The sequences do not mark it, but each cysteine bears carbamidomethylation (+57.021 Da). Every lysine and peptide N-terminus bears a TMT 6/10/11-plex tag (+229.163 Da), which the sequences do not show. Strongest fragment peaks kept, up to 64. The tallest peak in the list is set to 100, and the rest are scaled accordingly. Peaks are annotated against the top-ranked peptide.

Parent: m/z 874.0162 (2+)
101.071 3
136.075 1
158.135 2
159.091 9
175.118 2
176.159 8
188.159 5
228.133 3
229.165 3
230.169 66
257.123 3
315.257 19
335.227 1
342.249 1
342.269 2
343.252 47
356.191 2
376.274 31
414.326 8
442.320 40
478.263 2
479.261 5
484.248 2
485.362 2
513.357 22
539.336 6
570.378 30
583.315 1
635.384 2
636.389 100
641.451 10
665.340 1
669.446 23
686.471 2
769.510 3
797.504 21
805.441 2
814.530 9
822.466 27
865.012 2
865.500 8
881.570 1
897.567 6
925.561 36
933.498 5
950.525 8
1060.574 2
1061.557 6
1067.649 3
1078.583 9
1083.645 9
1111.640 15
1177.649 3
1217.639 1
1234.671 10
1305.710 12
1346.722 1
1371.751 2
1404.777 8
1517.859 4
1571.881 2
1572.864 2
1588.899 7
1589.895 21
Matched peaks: imm(Q) = 101.071; imm(Y) = 136.075; imm(W) = 159.091; int(VQ) = 228.133; intact tag = 230.169; int(QQ) = 257.123; a1 = 315.257; b1 = 343.252; int(VQQ) = 356.191; y1 = 376.274; a2 = 414.326; b2 = 442.320; a3 = 485.362; b3 = 513.357; y2 = 539.336; b4 = 570.378; y3 = 636.389; a5 = 641.451; b5 = 669.446; a6 = 769.510; b6 = 797.504; y4-17 = 805.441; y4 = 822.466; precursor-18(2+) = 865.012; precursor-17(2+) = 865.500; a7 = 897.567; b7 = 925.561; y5-17 = 933.498; y5 = 950.525; y6-17 = 1061.557; y6 = 1078.583; a8 = 1083.645; b8 = 1111.640; y7 = 1177.649; y8-17 = 1217.639; y8 = 1234.671; y9 = 1305.710; b10 = 1371.751; y10 = 1404.777
Proposed sequence: LVAGVQQWPYK
Assignment confidence: very high, 99%
PTMs: only the fixed ones | Molecular formula: C78[13C]8H133N17[15N]2O19 | Theoretical neutral mass: 1746.0234 Da | Error: -3.2 ppm | Measured neutral mass: 1746.018 Da | Order not shown by the fragments: none

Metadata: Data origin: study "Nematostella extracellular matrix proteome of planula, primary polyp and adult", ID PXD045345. Sample from Nematostella vectensis. Conditions of this sample: material: decellularized mesoglea (extracellular matrix). The proteins were cleaved with trypsin. The instrument used was Q Exactive.